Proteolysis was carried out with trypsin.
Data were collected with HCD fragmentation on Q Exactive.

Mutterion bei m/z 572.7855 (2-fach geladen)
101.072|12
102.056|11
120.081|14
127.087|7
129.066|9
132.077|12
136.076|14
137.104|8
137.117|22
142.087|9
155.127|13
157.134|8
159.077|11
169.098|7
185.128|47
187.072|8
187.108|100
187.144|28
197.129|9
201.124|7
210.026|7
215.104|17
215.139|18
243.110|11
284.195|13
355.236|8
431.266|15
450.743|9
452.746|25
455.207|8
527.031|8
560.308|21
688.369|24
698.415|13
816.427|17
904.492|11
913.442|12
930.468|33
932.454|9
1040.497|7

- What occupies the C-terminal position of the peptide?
  Residue: arginine (R).

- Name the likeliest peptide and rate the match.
  DVNQQEFVR[+10.0083]
Match probability: 0.99

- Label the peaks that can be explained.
  101.072	imm Q
102.056	imm E
120.081	imm F
185.128	y1
187.108	a2
215.104	b2
243.110	int. NQ
284.195	y2
431.266	y3
560.308	y4
688.369	y5
816.427	y6
913.442	y7-NH3
930.468	y7

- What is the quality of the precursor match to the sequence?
  The mass error is +1.4 ppm, as the calculated m/z is 572.7847.

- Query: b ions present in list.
  b2.

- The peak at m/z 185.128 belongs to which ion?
  The annotation at m/z 185.128 is y1, which stands for the last residue (R), charge 1+.

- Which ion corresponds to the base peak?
  mz=187.108; ion=a2; description=the first 2 residues (DV), charge 1+, minus CO